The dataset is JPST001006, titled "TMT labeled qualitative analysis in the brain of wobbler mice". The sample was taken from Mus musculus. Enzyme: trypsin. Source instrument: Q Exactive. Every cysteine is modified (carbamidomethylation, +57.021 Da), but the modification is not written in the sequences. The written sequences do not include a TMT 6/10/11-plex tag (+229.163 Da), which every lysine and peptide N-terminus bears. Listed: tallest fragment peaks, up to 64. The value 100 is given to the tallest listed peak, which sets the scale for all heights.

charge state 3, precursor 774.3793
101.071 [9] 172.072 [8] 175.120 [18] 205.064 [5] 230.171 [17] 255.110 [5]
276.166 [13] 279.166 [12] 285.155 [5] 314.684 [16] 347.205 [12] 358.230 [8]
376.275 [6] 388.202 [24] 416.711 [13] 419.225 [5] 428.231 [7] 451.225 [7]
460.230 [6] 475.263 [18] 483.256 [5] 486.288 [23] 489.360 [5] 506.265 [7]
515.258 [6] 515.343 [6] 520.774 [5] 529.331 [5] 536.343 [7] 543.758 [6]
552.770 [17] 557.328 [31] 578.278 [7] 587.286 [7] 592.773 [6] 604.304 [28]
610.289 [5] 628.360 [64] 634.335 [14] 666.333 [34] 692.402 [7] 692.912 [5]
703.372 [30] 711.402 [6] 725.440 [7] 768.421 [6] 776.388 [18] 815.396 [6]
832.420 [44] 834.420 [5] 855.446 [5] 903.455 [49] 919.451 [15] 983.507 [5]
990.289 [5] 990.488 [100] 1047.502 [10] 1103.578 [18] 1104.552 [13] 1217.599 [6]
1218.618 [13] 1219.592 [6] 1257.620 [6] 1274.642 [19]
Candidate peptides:
  QQAAM[+15.9949]GSQGNLSAEVEQATR | 99%
Modified residues: oxidation on M5
Chemical formula: C90[13C]4H158N29[15N]O36S
Theoretical neutral mass: 2320.1280 Da
Precursor error: -5.1 ppm
Matched intensity: 68%
Cleavages seen: 18 of 19
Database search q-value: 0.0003
Species: Mus musculus
Precursor neutral mass: 2320.116 Da
Order not fixed by the main ion series: M5-G6
Fragment matches: 990.488 [y_9], 628.360 [b_4], 903.455 [y_8], 832.420 [b_6], 557.328 [b_3], 703.372 [y_6], 604.304 [y_5], 486.288 [b_2], 1274.642 [y_12], 175.120 [y_1], 1103.578 [y_10], 475.263 [y_4], 230.171 [tag ion], 919.451 [b_7], 276.166 [y_2], 416.711 [y_7++], 1104.552 [b_9], 347.205 [y_3], 1047.502 [b_8], 101.071 [Q immonium], 358.230 [b_1], 172.072 [GN internal], 587.286 [y_5-NH3], 711.402 [b_5-CH4SO], 1257.620 [y_12-NH3], 1217.599 [y_11], 815.396 [b_6-NH3], 768.421 [b_6-CH4SO], 205.064 [M[+15.9949]G internal], 529.331 [a_3], 983.507 [b_8-CH4SO], 285.155 [GNL internal]